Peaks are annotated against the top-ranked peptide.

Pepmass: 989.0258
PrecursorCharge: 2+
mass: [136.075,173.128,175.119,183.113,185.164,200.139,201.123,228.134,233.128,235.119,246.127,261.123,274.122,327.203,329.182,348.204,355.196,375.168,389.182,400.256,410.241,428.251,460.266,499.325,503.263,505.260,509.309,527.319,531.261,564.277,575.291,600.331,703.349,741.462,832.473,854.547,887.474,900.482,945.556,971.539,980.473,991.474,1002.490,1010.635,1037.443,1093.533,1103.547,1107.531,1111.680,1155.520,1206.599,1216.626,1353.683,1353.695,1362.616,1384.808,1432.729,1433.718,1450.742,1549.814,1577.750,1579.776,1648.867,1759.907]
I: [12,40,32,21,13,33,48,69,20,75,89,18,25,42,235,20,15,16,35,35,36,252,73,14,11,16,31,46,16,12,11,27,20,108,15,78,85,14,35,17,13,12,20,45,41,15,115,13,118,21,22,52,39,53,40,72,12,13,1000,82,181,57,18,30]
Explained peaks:
ion	m/z
y(1)	175.119
y(3)	460.266
y(4)	575.291
y(5)	703.349
y(7)	887.474
y(8)	1002.490
y(9)	1103.547
y(10)	1216.626
y(11)	1353.695
y(12)	1450.742
y(13)	1549.814
y(14)	1648.867
b(2)	201.123
b(3)	329.182
b(4)	428.251
b(5)	527.319
y(12)-H2O	1432.729
y(12)-NH3	1433.718
y(15)-NH3	1759.907
b(2)-H2O	183.113
b(4)-H2O	410.241
b(5)-H2O	509.309
a(2)	173.128
a(4)	400.256
a(5)	499.325
internal-VQ-CO	200.139
internal-VQ	228.134
internal-PH	235.119
internal-VQV	327.203
internal-PHI	348.204
internal-PHITD	564.277
Proposed sequence: TVQVVPHITDAIQDWVR
Reliability: 0.90
Runners-up: none close
Chemical formula: C89H141N25O26; Theoretical neutral mass: 1976.0480 Da; Precursor error: -5.5 ppm; Share of listed intensity explained: 67%

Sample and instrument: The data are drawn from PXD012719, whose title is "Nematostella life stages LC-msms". Taxonomy: Nematostella vectensis. Proteins were cut into peptides with trypsin. Source instrument: Q Exactive. Where isotope peaks gave a fragment's charge, it was converted to its singly charged m/z.